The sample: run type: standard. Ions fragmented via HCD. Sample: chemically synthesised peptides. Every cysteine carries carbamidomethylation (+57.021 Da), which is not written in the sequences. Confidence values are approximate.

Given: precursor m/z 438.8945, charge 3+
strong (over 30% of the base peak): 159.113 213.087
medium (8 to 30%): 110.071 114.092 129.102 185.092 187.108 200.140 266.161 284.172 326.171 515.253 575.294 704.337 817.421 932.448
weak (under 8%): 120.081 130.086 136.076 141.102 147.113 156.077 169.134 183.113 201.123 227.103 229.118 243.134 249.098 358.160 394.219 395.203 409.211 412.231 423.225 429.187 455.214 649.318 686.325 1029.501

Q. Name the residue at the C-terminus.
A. Residue: lysine (K).

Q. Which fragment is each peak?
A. 147.113 y1 +K, 284.172 y2 +H, 412.231 y3 +Q, 575.294 y4 +Y, 704.337 y5 +E, 817.421 y6 +L, 409.211 y6^2, 932.448 y7 +D, 1029.501 y8 +P, 515.253 y8^2, 187.108 b2 +SV, 129.102 y1-18, 130.086 y1-17, 266.161 y2-18, 394.219 y3-18, 395.203 y3-17, 686.325 y5-18, 159.113 a2, 185.092 internal PD-28, 201.123 internal DL-28, 213.087 internal PD, 229.118 internal DL, 243.134 internal LE, 326.171 internal PDL, 358.160 internal DLE, 429.187 internal YQH, 455.214 internal PDLE, 110.071 imm. H, 136.076 imm. Y

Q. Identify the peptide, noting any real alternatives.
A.
* SVVPDLEYQHK (99%)

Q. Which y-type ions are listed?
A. y1, y2, y3, y4, y5, y6, y7 and y8.

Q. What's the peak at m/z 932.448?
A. m/z 932.448 corresponds to y7, i.e. the last 7 residues (DLEYQHK), charge 1+.

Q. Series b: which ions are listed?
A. b2.